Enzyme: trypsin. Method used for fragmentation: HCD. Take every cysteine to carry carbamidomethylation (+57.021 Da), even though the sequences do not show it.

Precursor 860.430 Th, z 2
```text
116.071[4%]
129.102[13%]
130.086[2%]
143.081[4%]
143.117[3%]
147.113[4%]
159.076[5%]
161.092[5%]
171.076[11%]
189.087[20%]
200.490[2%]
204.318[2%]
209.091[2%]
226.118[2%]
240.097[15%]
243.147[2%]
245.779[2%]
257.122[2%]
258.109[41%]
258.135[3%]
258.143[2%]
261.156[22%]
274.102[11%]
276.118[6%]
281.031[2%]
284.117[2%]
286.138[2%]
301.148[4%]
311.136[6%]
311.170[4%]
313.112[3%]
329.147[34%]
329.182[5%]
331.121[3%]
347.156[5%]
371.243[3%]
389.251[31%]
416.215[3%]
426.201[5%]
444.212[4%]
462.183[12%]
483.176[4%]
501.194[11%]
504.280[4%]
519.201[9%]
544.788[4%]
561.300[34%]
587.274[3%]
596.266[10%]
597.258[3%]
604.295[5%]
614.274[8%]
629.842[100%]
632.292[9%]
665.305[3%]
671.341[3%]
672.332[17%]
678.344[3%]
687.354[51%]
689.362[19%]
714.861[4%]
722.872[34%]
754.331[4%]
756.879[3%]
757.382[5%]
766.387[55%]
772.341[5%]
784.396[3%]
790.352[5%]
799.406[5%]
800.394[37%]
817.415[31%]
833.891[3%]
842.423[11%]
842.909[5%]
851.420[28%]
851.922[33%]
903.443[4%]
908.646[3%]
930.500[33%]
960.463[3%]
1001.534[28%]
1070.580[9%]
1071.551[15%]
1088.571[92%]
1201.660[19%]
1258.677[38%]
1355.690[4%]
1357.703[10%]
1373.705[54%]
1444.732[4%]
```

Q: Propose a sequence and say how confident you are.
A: STSAN(deam)GISAIQQGDKNK (99%)

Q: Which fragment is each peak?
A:
147.113,y1 +K
261.156,y2 +N
389.251,y3 +K
504.280,y4 +D
561.300,y5 +G
689.362,y6 +Q
817.415,y7 +Q
930.500,y8 +I
1001.534,y9 +A
1088.571,y10 +S
544.788,y10²⁺
1201.660,y11 +I
1258.677,y12 +G
629.842,y12²⁺
1373.705,y13 +N(deam)
687.354,y13²⁺
1444.732,y14 +A
722.872,y14²⁺
766.387,y15²⁺ +S
189.087,b2 +ST
276.118,b3 +S
347.156,b4 +A
462.183,b5 +N(deam)
519.201,b6 +G
632.292,b7 +I
790.352,b9 +SA
903.443,b10 +I
129.102,y1-H2O
130.086,y1-NH3
243.147,y2-H2O
371.243,y3-H2O
671.341,y6-H2O
672.332,y6-NH3
799.406,y7-H2O
800.394,y7-NH3
1071.551,y10-NH3
1355.690,y13-H2O
678.344,y13-H2O²⁺
757.382,y15-H2O²⁺
171.076,b2-H2O
258.109,b3-H2O
329.147,b4-H2O
501.194,b6-H2O
614.274,b7-H2O
772.341,b9-H2O
161.092,a2
604.295,a7
851.420,prec-H2O²⁺
851.922,prec-NH3²⁺
159.076,int. SA
257.122,int. QQ
258.143,int. GIS
274.102,int. SAN(deam)
286.138,int. N(deam)GI
301.148,int. GDK
329.182,int. GISA

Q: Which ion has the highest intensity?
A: Identity of m/z 629.842: y12²⁺ - the last 12 residues (GISAIQQGDKNK), charge 2+.

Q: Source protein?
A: Fanconi anemia group M protein (FANCM, Q8IYD8), residues 425 to 441.

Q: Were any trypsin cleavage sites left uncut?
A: 1, located after K15.

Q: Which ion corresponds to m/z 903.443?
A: The ion at m/z 903.443 is b10, corresponding to the first 10 residues (STSANGISAI), charge 1+.